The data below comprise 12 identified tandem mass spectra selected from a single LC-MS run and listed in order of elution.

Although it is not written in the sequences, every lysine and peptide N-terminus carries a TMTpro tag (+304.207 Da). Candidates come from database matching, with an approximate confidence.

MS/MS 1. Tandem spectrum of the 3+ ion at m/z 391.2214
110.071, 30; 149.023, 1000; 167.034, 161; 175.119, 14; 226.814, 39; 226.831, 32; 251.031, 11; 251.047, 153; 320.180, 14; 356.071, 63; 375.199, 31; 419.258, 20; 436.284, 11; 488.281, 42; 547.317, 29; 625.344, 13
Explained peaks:
- y1 +R, 175.119
- y3 +AE, 375.199
- y4 +L, 488.281
- y5 +H, 625.344
- b1 +N, 419.258
- b2 +Q, 547.317
- H immonium, 110.071
Best candidate: NQHLAER
Est. probability: 90%
Competing matches: n/a
Modifications: only the fixed ones | Calculated monoisotopic mass: 1170.6430 Da | Matched intensity: 11% | Bonds covered: 5 of 6

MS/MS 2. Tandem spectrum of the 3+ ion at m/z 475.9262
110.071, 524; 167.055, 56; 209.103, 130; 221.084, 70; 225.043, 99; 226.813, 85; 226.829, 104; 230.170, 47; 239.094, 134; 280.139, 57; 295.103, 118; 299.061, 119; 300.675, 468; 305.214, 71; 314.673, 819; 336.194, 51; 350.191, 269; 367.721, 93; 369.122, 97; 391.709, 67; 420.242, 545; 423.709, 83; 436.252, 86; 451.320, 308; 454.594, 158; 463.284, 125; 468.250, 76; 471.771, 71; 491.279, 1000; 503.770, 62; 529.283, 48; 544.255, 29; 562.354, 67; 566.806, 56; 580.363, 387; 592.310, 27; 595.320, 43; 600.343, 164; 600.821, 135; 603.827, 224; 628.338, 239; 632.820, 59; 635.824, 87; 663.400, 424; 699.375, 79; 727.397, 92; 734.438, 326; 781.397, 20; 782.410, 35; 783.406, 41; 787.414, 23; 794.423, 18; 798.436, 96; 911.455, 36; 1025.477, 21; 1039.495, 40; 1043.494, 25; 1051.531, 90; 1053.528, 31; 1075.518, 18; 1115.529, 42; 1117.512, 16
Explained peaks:
- y1 +K, 451.320
- y2 +E, 580.363
- y3 +M(ox), 727.397
- y4 +A, 798.436
- y5(2+) +H, 468.250
- y6(2+) +A, 503.770
- b1 +D, 420.242
- b2 +A, 491.279
- b3 +H, 628.338
- b3(2+), 314.673
- b4 +A, 699.375
- b4(2+), 350.191
- b5(2+) +M(ox), 423.709
- y2-H2O, 562.354
- y3-CH4SO, 663.400
- y4-CH4SO, 734.438
- y5-CH4SO(2+), 436.252
- y6-CH4SO(2+), 471.771
- b5-CH4SO, 782.410
- b6-CH4SO, 911.455
- a2, 463.284
- a3, 600.343
- precursor-CH4SO(3+), 454.594
- int AH, 209.103
- int AHA, 280.139
- H immonium, 110.071
- tag ion, 305.214
Best candidate: DAHAM(ox)EK
Est. probability: 99%
Competing matches: n/a
Modifications: oxidation on M5 | Calculated monoisotopic mass: 1424.7579 Da | Matched intensity: 70% | Bonds covered: 6 of 6

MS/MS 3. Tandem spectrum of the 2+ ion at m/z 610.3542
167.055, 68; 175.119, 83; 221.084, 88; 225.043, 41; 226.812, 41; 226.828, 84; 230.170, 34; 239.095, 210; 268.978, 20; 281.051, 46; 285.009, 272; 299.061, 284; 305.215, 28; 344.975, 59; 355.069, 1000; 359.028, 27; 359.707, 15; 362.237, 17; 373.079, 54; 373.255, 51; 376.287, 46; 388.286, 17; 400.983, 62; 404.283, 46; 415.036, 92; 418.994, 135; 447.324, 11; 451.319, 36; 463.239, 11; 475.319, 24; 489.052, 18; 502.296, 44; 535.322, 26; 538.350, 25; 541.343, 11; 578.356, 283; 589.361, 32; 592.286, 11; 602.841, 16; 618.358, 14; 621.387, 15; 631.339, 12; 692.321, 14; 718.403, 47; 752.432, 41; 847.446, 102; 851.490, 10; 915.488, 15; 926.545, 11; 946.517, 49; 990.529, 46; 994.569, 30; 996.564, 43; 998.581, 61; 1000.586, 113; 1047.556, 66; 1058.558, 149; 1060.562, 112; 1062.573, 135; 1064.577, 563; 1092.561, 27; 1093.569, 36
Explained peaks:
- y1 +R, 175.119
- y3 +VV, 373.255
- y4 +E, 502.296
- y5 +E, 631.339
- b1 +G, 362.237
- b2 +I, 475.319
- b3 +N, 589.361
- b4 +E, 718.403
- b5 +E, 847.446
- b6 +V, 946.517
- a2, 447.324
- tag ion, 305.215
Best candidate: GINEEVVR
Est. probability: 90%
Competing matches: n/a
Modifications: only the fixed ones | Calculated monoisotopic mass: 1218.6893 Da | Matched intensity: 10% | Bonds covered: 7 of 7

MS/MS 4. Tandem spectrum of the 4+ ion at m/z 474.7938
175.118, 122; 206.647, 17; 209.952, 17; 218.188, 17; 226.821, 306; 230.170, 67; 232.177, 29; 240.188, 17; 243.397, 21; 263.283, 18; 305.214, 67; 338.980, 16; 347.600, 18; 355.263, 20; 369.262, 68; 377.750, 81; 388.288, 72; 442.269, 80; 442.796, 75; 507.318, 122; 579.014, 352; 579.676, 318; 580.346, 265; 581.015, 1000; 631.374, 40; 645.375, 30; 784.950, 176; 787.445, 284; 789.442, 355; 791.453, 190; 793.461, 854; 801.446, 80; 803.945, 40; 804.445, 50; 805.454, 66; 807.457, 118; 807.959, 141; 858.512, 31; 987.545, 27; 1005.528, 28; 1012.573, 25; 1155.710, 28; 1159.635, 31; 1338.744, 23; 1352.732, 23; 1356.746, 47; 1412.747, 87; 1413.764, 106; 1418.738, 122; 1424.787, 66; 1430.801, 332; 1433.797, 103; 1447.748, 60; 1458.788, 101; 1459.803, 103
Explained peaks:
- y1 +R, 175.118
- y3(2+) +FK, 377.750
- y4(2+) +E, 442.269
- y5 +E, 1012.573
- y6 +F, 1159.635
- b1(2+) +K, 369.262
- b2(2+) +F, 442.796
- b3(2+) +E, 507.318
- b5(2+) +EF, 645.375
- tag ion, 305.214
Best candidate: KFEEFKR
Est. probability: 90%
Competing matches: n/a
Modifications: only the fixed ones | Calculated monoisotopic mass: 1895.1451 Da | Matched intensity: 10% | Bonds covered: 6 of 6

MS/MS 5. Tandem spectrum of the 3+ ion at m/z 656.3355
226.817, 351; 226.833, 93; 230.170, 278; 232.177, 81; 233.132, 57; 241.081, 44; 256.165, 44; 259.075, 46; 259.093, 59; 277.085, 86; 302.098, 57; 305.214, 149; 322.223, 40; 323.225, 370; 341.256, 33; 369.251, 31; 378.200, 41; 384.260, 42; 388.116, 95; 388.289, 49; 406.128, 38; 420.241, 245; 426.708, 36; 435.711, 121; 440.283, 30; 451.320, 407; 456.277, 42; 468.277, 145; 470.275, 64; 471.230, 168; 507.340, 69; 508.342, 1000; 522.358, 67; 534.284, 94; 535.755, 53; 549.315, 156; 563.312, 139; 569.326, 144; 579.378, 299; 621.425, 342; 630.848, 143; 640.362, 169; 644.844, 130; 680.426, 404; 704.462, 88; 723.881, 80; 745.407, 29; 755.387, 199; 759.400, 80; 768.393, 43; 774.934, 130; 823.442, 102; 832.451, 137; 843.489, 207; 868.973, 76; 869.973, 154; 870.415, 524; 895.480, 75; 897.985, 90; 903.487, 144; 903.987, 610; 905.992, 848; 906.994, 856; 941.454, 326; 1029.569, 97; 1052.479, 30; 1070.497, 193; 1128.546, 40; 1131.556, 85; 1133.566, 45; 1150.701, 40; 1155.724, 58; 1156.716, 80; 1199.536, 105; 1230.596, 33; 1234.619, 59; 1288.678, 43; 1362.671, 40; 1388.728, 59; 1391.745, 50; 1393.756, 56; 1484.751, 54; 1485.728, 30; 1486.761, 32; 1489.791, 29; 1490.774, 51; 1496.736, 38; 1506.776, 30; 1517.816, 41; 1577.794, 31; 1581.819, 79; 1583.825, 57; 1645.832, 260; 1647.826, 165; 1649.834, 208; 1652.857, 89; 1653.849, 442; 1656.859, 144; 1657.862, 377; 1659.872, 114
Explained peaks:
- y1 +K, 451.320
- y2 +G, 508.342
- y3 +I, 621.425
- b1 +Y, 468.277
- b2 +T, 569.326
- b3 +A, 640.362
- b4 +D, 755.387
- b5 +D, 870.415
- b6 +A, 941.454
- b7 +E, 1070.497
- b8 +E, 1199.536
- y4-CH4SO, 704.462
- b7-H2O, 1052.479
- a1, 440.283
- int ADD, 302.098
- int EEM(ox)-H2O, 388.116
- int EEM(ox), 406.128
- tag ion, 305.214
Best candidate: YTADDAEEM(ox)IGK
Est. probability: 99%
Competing matches: n/a
Modifications: oxidation on M9 | Calculated monoisotopic mass: 1965.9851 Da | Matched intensity: 27% | Bonds covered: 11 of 11

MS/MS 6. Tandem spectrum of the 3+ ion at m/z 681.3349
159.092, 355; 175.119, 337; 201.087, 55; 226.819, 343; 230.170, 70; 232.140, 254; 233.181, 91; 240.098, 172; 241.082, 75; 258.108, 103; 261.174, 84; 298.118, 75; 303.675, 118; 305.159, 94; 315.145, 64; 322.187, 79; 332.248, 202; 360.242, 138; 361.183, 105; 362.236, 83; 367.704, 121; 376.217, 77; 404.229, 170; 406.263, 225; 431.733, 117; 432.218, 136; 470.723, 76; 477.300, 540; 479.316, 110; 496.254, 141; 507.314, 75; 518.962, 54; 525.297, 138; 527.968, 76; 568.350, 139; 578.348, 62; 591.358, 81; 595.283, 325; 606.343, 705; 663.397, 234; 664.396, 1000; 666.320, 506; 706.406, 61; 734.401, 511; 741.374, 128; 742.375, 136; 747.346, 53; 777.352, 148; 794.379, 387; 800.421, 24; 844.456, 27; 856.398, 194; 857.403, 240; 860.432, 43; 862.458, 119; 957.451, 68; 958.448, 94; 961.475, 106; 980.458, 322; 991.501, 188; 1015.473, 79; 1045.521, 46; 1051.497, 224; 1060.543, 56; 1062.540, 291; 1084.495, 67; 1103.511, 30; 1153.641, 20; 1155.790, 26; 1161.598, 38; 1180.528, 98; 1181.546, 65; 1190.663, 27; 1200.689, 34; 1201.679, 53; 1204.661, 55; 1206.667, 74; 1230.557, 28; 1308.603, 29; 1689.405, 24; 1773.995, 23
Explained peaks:
- y1 +R, 175.119
- y2 +G, 232.140
- y3 +E, 361.183
- y4 +A, 432.218
- y5 +Y, 595.283
- y6 +A, 666.320
- y7 +Q, 794.379
- y8 +W, 980.458
- y9 +A, 1051.497
- y10 +E, 1180.528
- y11 +Q, 1308.603
- b1 +T, 406.263
- b2 +A, 477.300
- b3 +E, 606.343
- b4 +Q, 734.401
- b5 +Q, 862.458
- b6 +E, 991.501
- b7 +A, 1062.540
- y7-NH3, 777.352
- b5-H2O, 844.456
- b7-NH3, 1045.521
- a3, 578.348
- a4, 706.406
- int AE, 201.087
- int EQ-H2O, 240.098
- int EQ, 258.108
- int WQ, 315.145
- W immonium, 159.092
Best candidate: TAEQQEAWQAYAEGR
Est. probability: 99%
Competing matches: n/a
Modifications: only the fixed ones | Calculated monoisotopic mass: 2040.9826 Da | Matched intensity: 52% | Bonds covered: 14 of 14

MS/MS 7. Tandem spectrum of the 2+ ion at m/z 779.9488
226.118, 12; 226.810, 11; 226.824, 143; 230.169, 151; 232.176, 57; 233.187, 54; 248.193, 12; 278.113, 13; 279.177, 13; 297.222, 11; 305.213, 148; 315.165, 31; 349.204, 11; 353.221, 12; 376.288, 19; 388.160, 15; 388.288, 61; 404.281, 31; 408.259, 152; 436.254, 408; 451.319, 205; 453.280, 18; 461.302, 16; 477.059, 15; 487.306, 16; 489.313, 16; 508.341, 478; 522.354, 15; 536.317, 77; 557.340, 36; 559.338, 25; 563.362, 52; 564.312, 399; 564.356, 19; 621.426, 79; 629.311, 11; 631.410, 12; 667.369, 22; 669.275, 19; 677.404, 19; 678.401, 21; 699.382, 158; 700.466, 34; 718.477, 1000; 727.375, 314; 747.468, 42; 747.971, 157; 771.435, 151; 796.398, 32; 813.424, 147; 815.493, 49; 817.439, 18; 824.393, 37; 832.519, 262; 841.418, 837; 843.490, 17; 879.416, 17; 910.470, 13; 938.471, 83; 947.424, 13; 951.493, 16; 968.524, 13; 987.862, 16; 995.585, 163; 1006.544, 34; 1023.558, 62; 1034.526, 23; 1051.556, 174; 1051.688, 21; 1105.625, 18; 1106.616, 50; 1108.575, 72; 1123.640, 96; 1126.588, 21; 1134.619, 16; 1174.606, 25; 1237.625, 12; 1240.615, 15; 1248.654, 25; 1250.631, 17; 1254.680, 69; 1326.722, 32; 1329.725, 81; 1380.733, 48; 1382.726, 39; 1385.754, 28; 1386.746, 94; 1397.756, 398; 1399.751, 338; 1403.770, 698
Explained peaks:
- y1 +K, 451.319
- y2 +G, 508.341
- y3 +L, 621.426
- y4 +P, 718.477
- y5 +N, 832.519
- y6 +Y, 995.585
- y7 +Q, 1123.640
- b1 +M, 436.254
- b2 +Q, 564.312
- b3 +Y, 727.375
- b4 +N, 841.418
- b5 +P, 938.471
- b6 +L, 1051.556
- b7 +G, 1108.575
- y4-H2O, 700.466
- y5-NH3, 815.493
- y7-NH3, 1106.616
- b4-NH3, 824.393
- b6-NH3, 1034.526
- a1, 408.259
- a2, 536.317
- a3, 699.382
- a4, 813.424
- a5, 910.470
- a6, 1023.558
- precursor-NH3(2+), 771.435
- int YN, 278.113
- tag ion, 305.213
Best candidate: MQYNPLGK
Est. probability: 99%
Competing matches: n/a
Modifications: only the fixed ones | Calculated monoisotopic mass: 1557.8834 Da | Matched intensity: 63% | Bonds covered: 7 of 7

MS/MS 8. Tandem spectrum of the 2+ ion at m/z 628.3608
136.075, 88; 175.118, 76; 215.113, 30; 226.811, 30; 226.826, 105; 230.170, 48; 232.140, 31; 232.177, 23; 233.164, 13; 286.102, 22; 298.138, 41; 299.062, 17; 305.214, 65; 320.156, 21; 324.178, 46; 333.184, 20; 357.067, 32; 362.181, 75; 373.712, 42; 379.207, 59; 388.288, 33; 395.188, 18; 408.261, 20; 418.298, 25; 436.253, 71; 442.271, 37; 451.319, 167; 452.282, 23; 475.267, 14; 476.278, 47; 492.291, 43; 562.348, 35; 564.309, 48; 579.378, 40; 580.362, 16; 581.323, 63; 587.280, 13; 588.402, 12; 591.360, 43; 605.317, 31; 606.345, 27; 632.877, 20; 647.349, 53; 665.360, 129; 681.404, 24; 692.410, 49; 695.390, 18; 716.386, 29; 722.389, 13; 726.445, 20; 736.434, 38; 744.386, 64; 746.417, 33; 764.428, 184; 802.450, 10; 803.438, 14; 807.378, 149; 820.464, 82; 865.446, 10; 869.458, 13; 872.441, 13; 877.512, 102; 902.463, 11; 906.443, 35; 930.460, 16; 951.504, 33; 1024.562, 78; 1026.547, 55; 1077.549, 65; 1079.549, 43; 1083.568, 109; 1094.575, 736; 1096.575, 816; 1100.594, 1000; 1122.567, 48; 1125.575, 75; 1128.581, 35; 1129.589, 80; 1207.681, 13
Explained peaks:
- y1 +R, 175.118
- y2 +G, 232.140
- y3 +F, 379.207
- y4 +I, 492.291
- y5 +V, 591.360
- y6 +T, 692.410
- y7 +Q, 820.464
- b1 +M, 436.253
- b2 +Q, 564.309
- b3 +T, 665.360
- b4 +V, 764.428
- b5 +I, 877.512
- y2-NH3, 215.113
- y3-NH3, 362.181
- y4-NH3, 475.267
- y7-H2O, 802.450
- y7-NH3, 803.438
- b3-H2O, 647.349
- b4-H2O, 746.417
- a1, 408.261
- a4, 736.434
- tag ion, 305.214
Best candidate: MQTVIFGR
Est. probability: 99%
Competing matches: n/a
Modifications: only the fixed ones | Calculated monoisotopic mass: 1254.7079 Da | Matched intensity: 21% | Bonds covered: 7 of 7
Likely co-fragmented peptide: GNESDVYSSEIPAEFQK, charge 4, m/z 627.82; its peaks: y1 451.319, b2 476.278, y2 579.378, b3 605.317, y3 726.445, b5 807.378, b6 906.443

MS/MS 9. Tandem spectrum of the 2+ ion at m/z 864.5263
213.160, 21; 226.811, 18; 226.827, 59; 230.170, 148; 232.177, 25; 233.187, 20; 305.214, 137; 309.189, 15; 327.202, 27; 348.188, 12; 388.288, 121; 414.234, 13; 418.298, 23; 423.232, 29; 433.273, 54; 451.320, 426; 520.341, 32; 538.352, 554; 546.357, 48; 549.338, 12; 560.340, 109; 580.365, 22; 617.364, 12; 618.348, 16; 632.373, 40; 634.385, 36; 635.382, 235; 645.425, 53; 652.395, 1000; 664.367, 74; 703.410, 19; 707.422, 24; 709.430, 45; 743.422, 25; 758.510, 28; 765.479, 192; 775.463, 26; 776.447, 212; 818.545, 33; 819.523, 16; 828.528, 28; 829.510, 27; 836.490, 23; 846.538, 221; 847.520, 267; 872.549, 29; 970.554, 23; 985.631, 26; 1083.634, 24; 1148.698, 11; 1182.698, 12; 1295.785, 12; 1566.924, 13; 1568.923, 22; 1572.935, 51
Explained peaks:
- y1 +K, 451.320
- y2 +E, 580.365
- y3 +Y, 743.422
- y5 +NL, 970.554
- y6 +L, 1083.634
- y7 +V, 1182.698
- y8 +I, 1295.785
- b1 +Q, 433.273
- b2 +I, 546.357
- b3 +V, 645.425
- b4 +L, 758.510
- b5 +N, 872.549
- b6 +L, 985.631
- b7 +Y, 1148.698
- tag ion, 305.214
Best candidate: QIVLNLYEK
Est. probability: 90%
Competing matches: n/a
Modifications: only the fixed ones | Calculated monoisotopic mass: 1727.0479 Da | Matched intensity: 19% | Bonds covered: 8 of 8

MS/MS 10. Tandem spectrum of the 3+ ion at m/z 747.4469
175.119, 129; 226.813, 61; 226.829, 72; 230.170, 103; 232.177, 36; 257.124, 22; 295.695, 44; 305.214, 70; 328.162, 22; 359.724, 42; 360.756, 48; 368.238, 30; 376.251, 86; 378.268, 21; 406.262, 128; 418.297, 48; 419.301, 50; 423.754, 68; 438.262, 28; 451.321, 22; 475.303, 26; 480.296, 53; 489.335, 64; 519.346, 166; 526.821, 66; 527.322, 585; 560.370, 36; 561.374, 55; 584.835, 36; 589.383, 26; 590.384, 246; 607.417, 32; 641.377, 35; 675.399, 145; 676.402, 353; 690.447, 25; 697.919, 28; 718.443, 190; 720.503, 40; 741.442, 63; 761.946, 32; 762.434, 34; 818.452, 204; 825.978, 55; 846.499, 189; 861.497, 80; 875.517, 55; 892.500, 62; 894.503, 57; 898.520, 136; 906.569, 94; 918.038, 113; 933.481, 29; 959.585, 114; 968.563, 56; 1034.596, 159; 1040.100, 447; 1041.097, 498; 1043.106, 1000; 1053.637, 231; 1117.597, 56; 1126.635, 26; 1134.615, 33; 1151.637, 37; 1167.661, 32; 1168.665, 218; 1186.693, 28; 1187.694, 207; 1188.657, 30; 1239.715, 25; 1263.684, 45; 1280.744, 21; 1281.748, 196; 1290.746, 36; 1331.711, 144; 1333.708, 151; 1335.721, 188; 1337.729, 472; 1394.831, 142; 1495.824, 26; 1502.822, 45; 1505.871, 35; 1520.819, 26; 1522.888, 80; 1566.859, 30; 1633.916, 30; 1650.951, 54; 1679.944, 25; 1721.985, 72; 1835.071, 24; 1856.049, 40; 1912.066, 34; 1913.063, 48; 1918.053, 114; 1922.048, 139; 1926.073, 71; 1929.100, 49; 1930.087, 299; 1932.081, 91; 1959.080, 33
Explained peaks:
- y1 +R, 175.119
- y2 +K, 607.417
- y3 +I, 720.503
- y3(2+), 360.756
- y5 +GE, 906.569
- y6 +F, 1053.637
- y6(2+), 527.322
- y7 +D, 1168.665
- y7(2+), 584.835
- y8 +I, 1281.748
- y8(2+), 641.377
- y9 +L, 1394.831
- y9(2+), 697.919
- y10 +Q, 1522.888
- y10(2+), 761.946
- y11 +Q, 1650.951
- y11(2+), 825.978
- y12 +A, 1721.985
- y12(2+), 861.497
- y13 +L, 1835.071
- y13(2+), 918.038
- b1 +T, 406.262
- b2 +L, 519.346
- b3 +A, 590.384
- b4 +Q, 718.443
- b5 +Q, 846.499
- b6 +L, 959.585
- b8 +ID, 1187.694
- b11 +FGE, 1520.819
- b12 +I, 1633.916
- y7-NH3, 1151.637
- y10-NH3, 1505.871
- b11-H2O, 1502.822
- a1, 378.268
- a4, 690.447
- precursor-H2O(3+), 741.442
- int AQQ, 328.162
- tag ion, 305.214
Best candidate: TLAQQLIDFGEIKR
Est. probability: 99%
Competing matches: n/a
Modifications: only the fixed ones | Calculated monoisotopic mass: 2239.3185 Da | Matched intensity: 38% | Bonds covered: 12 of 13

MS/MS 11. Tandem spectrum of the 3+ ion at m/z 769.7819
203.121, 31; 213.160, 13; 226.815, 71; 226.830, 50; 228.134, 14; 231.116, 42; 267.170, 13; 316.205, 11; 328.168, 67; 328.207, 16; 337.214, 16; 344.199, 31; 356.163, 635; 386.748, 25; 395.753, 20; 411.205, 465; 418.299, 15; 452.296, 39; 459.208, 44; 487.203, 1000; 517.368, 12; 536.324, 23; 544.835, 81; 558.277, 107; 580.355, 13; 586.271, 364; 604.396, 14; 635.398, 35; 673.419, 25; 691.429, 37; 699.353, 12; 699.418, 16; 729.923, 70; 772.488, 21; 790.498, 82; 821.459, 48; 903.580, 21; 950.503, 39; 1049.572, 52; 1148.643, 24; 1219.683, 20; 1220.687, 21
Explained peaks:
- y5, 635.398
- y7 +GE, 821.459
- y8 +E, 950.503
- y9 +V, 1049.572
- y10 +V, 1148.643
- y11 +A, 1219.683
- b1 +L, 418.299
- b2 +V, 517.368
- b3 +S, 604.396
- b4 +S, 691.429
- b5 +V, 790.498
- b6 +L, 903.580
- b4-H2O, 673.419
- b5-H2O, 772.488
- y11 13C, 1220.687
Best candidate: LVSSVLNAAVVEGEPIHLR
Est. probability: 90%
Competing matches: n/a
Modifications: only the fixed ones | Calculated monoisotopic mass: 2306.3283 Da | Matched intensity: 12% | Bonds covered: 12 of 18

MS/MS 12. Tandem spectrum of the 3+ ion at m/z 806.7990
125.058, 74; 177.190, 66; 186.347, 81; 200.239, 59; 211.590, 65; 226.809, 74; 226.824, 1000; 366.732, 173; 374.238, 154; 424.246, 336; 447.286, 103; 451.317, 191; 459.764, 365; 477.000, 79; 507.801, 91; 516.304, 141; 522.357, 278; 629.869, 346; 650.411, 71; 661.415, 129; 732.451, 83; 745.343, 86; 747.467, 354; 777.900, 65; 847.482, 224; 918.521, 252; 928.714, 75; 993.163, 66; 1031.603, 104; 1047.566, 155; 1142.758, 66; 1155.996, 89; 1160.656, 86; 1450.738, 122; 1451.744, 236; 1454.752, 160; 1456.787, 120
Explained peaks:
- y1 +K, 451.317
- y2 +A, 522.357
- y3 +Q, 650.411
- y4 +P, 747.467
- y4(2+), 374.238
- y7 +ADN, 1047.566
- y8 +L, 1160.656
- b2 +AA, 447.286
- b4 +TL, 661.415
- b5 +A, 732.451
- b6 +D, 847.482
- b7 +A, 918.521
- b8 +I, 1031.603
Best candidate: AATLADAINLLADNPQAK
Est. probability: 99%
Competing matches: n/a
Modifications: only the fixed ones | Calculated monoisotopic mass: 2417.3775 Da | Matched intensity: 35% | Bonds covered: 12 of 17

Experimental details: The protease used was trypsin. Instrument = Orbitrap Fusion Lumos.